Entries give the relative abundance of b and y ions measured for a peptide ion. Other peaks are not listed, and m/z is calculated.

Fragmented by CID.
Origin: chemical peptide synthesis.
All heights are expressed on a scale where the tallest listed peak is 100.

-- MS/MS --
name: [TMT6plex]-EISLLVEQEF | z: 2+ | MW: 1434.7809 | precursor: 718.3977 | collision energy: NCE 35
(884.565,100) b6, (552.230,37) y4, (785.497,26) b5, (1013.608,26) b7, (672.413,19) b4, (1141.667,19) b8, (651.298,15) y5, (423.187,7) y3, (295.129,4) y2, (472.297,4) b2,
(559.329,4) b3, (764.383,4) y6

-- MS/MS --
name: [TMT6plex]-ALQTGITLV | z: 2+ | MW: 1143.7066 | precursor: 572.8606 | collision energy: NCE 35
(813.503,100) b6, (914.551,50) b7, (332.218,40) y3, (231.170,20) y2, (542.350,20) b3

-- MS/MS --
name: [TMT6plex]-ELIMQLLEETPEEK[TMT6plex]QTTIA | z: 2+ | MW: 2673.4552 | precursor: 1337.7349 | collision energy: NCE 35
(1245.689,100) y9, (1199.691,77) b8, (957.564,73) b6, (1070.648,65) b7, (844.480,58) b5, (1236.669,52) b17++, (1071.592,48) b14++, (1293.211,44) b18++, (1429.781,42) b10, (1135.621,32) b15++,
(716.421,31) b4, (585.381,30) b3, (1475.779,29) y11, (1019.593,27) y7, (1604.822,27) y12, (1717.906,26) y13, (472.297,20) b2, (1186.145,19) b16++, (890.551,18) y6, (1346.736,18) y10,
(1830.990,14) y14, (1158.632,11) y18++, (1148.636,9) y8, (915.999,6) y14++, (1045.548,6) y16++, (1655.876,5) b12, (1959.048,5) y15, (1784.919,4) b13, (802.914,3) y12++, (859.456,3) y13++,
(1526.834,3) b11

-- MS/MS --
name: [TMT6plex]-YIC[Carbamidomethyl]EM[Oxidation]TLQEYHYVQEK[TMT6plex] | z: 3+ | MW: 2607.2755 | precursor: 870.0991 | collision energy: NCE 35
(833.936,100) y11++, (732.445,88) y4, (895.509,75) y5, (938.926,62) b12++, (633.377,44) y3, (1032.568,44) y6, (376.276,38) y1, (907.453,38) y12++, (988.460,38) b13++, (516.787,25) y6++,
(795.391,25) b4, (857.394,25) b11++, (1052.490,25) b14++, (1117.011,25) b15++, (505.318,19) y2, (598.319,19) y7++, (1156.558,19) b7, (1195.631,19) y7, (506.318,12) b2, (783.412,12) y10++,
(1043.474,12) b6, (1108.532,12) y15++, (1413.659,12) b9, (1576.723,12) b10, (393.234,6) b1, (666.348,6) b3, (726.870,6) y9++, (1051.990,6) y14++, (1324.673,6) y8

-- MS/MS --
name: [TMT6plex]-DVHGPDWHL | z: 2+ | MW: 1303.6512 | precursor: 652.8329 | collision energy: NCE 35
(587.286,100) b8++, (850.426,55) b6, (455.240,26) y3, (581.324,24) b3, (1036.505,21) b7, (724.341,16) y6, (518.756,12) b7++, (269.161,11) y2, (345.197,9) b1, (425.716,9) b6++,
(638.346,8) b4, (444.266,7) b2, (861.400,5) y7, (960.469,5) y8, (667.320,4) y5, (570.267,2) y4

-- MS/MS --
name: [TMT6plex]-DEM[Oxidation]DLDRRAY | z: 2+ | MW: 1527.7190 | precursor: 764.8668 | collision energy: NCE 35
(565.320,100) y4, (964.413,65) b6, (592.772,41) y9++, (736.302,35) b4, (560.761,29) b7++, (345.197,24) b1, (674.330,24) b9++, (793.432,24) y6, (474.240,12) b2, (1184.536,12) y9,
(409.219,6) y3, (638.811,6) b8++, (1120.514,6) b7

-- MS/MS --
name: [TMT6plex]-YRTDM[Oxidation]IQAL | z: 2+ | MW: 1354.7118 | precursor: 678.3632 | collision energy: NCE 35
(577.297,100) b7++, (765.409,57) b4, (612.816,54) b8++, (383.208,46) b4++, (591.317,11) y5, (456.726,7) b5++, (513.268,7) b6++, (1025.529,7) b6, (549.335,4) b2, (1153.587,4) b7

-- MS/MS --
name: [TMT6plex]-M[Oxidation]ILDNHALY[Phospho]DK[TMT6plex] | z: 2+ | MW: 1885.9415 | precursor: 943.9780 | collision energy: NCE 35
(1169.555,100) y7, (718.401,67) b4, (376.276,63) y1, (1511.680,35) b10, (918.453,30) y5, (1055.512,24) y6, (847.416,19) y4, (1153.624,19) b8, (1284.582,19) y8, (832.444,17) b5,
(1397.666,17) y9, (377.206,16) b1, (734.332,15) y3, (969.503,13) b6, (1040.540,12) b7, (491.303,11) y2, (603.374,11) b3, (490.290,8) b2, (1510.750,8) y10, (1396.653,6) b9,
(755.879,4) y10++

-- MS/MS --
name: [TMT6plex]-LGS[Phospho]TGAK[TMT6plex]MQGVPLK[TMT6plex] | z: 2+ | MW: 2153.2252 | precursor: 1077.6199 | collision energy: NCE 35
(586.413,100) y3, (889.986,55) b13++, (1568.827,42) b11, (376.276,23) y1, (1001.602,19) y7, (1587.966,18) y11, (742.502,15) y5, (1486.918,11) y10, (784.917,8) b11++, (794.486,8) y11++,
(1358.859,8) y8, (1412.737,8) b9, (735.383,7) b10++, (870.561,7) y6, (1153.638,7) b7, (1469.759,7) b10, (685.481,6) y4, (1778.964,6) b13, (743.963,5) y10++, (1284.679,5) b8,
(343.254,4) b1, (725.343,4) b5, (906.496,4) y13++, (400.276,3) b2, (489.360,3) y2, (796.380,3) b6, (1429.896,3) y9, (668.322,2) b4, (715.452,2) y9++, (877.986,2) y12++,
(567.274,1) b3, (706.872,1) b9++

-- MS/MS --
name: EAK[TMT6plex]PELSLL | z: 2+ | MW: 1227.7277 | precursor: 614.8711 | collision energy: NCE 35
(549.324,100) b8++, (984.556,45) b7, (550.350,41) y8++, (574.345,41) y5, (492.782,23) b7++, (245.186,14) y2, (449.266,9) b6++, (897.524,9) b6

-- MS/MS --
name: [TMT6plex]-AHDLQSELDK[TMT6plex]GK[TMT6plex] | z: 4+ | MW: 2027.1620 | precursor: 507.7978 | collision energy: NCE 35
(617.874,100) y7++, (397.722,74) b5++, (453.295,52) y4++, (681.903,46) y8++, (395.781,40) y3++, (277.150,38) b3++, (333.692,34) b4++, (666.377,27) b4, (553.293,26) b3, (574.358,23) y6++,
(433.297,18) y2, (441.238,15) b6++, (532.631,14) b10+++, (562.301,11) b8++, (619.814,10) b9++, (438.266,9) b2, (454.938,9) y8+++, (509.837,8) y5++, (794.436,6) b5, (219.637,5) b2++,
(376.276,4) y1, (492.633,4) y9+++, (738.445,4) y9++, (795.959,3) y10++, (301.207,2) b1, (340.227,2) y5+++, (412.252,2) y7+++, (217.152,1) y2++, (302.532,1) y4+++, (551.638,1) b11+++,
(864.488,1) y11++

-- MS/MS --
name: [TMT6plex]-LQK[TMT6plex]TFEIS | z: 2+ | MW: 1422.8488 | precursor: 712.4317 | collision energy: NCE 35
(603.368,100) b6++, (659.910,52) b7++, (538.847,11) b5++, (465.313,5) b4++, (1081.609,4) y7, (343.254,3) b1, (953.551,3) y6, (471.313,2) b2

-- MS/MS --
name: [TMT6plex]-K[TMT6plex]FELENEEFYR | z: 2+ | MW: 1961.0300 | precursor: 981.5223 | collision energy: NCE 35
(739.401,100) b8++, (863.539,89) b3, (1375.616,84) y10, (857.379,81) y6, (1099.505,79) y8, (1105.666,73) b5, (812.935,69) b9++, (614.293,59) y4, (587.428,56) b1, (1348.751,50) b7,
(1477.794,50) b8, (485.251,42) y3, (674.879,39) b7++, (894.466,37) b10++, (610.358,32) b6++, (1787.926,28) b10, (734.497,26) b2, (1219.709,26) b6, (1228.548,23) y9, (1624.862,17) b9,
(614.778,15) y9++, (743.336,15) y5, (338.182,7) y2, (553.337,4) b5++, (986.421,2) y7

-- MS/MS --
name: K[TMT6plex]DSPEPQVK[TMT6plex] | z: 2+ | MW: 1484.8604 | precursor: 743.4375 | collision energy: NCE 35
(700.456,100) y4, (1013.583,75) y7, (473.292,74) b2, (786.419,40) b5, (376.276,30) y1, (1110.599,15) b8, (475.344,14) y2, (926.551,12) y6, (560.324,11) b3, (657.377,8) b4,
(1011.531,8) b7, (564.809,4) y8++, (603.403,4) y3, (829.498,3) y5, (506.269,2) b7++, (883.472,2) b6, (1128.610,2) y8, (442.240,1) b6++